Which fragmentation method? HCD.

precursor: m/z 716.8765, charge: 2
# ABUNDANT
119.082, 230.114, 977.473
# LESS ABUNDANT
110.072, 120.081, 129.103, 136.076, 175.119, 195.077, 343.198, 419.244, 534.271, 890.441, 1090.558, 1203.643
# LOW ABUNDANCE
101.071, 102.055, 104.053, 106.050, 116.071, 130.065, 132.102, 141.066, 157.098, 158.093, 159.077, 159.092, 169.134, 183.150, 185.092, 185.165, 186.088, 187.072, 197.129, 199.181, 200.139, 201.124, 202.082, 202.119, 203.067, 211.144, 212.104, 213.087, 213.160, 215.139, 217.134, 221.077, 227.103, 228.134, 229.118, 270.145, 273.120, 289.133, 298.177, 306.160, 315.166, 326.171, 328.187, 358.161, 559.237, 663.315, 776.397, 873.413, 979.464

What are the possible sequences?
{"TQLLSNLEDIMR": 0.99}

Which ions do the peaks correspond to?
101.07  Imm-Q
102.06  Imm-E
104.05  Imm-M
158.09  y(1)-NH3
175.12  y(1)
200.14  internal NL-CO
201.12  internal LS
202.08  internal SN
202.12  a(2)
212.10  b(2)-H2O
213.09  b(2)-NH3
228.13  internal NL
229.12  internal DI
230.11  b(2)
289.13  y(2)-NH3
306.16  y(2)
315.17  internal LSN
326.17  b(3)-NH3
343.20  b(3)
358.16  internal LED
419.24  y(3)
534.27  y(4)
663.32  y(5)
776.40  y(6)
873.41  y(7)-NH3
890.44  y(7)
977.47  y(8)
1090.56  y(9)
1203.64  y(10)

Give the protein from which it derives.
Adhesion G protein-coupled receptor E5 (ADGRE5, P48960), residues 328 to 339.

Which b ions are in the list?
b2 and b3.

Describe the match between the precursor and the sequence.
Theory gives m/z 716.8769; the error is then -0.5 ppm.

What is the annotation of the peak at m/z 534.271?
m/z 534.271 is labelled y(4), which refers to the last 4 residues (DIMR), charge 1+.